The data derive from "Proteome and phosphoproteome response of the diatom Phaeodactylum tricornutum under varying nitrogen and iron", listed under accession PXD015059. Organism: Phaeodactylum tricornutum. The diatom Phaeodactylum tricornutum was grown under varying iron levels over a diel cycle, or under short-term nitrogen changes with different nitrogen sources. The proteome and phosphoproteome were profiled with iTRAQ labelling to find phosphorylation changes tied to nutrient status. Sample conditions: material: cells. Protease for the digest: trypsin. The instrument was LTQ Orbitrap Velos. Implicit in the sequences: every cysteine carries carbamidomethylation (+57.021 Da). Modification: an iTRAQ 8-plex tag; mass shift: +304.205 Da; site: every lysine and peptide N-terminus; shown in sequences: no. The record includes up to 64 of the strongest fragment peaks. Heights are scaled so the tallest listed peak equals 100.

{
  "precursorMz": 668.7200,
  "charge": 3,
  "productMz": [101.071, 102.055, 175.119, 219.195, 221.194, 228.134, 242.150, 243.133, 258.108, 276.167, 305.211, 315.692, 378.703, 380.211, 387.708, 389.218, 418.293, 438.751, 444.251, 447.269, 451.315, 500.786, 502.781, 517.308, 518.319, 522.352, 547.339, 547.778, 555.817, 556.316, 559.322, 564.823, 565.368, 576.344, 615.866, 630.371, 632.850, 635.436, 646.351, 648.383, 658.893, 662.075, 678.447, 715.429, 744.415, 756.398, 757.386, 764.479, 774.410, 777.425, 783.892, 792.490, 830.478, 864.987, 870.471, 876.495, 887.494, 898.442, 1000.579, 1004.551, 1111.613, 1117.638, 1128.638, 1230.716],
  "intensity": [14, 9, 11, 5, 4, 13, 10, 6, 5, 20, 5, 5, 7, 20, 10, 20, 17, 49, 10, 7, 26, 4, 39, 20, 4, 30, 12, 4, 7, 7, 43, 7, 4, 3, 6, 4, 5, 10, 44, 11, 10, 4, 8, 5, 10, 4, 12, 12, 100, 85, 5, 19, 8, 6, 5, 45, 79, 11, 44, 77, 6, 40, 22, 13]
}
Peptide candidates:
* LETEVQLLQEQITR	90%
Mods: only the fixed ones | Precursor mass error: +8.8 ppm | Intensity explained: 67% | Cleavages seen: 12 of 13 | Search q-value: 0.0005 | Protein: Uncharacterized protein (PTTT1_LOCUS32557, A0A8J9SCN6) | Protein's organism: Phaeodactylum tricornutum
Fragment assignments:
774.41  y6
777.43  b4
887.49  y7
1004.55  b6
876.50  b5
646.35  y5
1000.58  y8
1117.64  b7
1128.64  y9
517.31  y4
276.17  y2
418.29  b1
101.07  immonium Q
1230.72  b8
228.13  int. VQ
547.34  b2
757.39  y6-17
648.38  b3
175.12  y1
444.25  y7^2
387.71  y6^2
242.15  int. QL
102.06  immonium E
556.32  y9-17^2
564.82  y9^2
555.82  y9-18^2
378.70  y6-18^2
1111.61  y9-17
870.47  y7-17
258.11  int. QE
305.21  whole tag
500.79  y8^2
630.37  b3-18
756.40  y6-18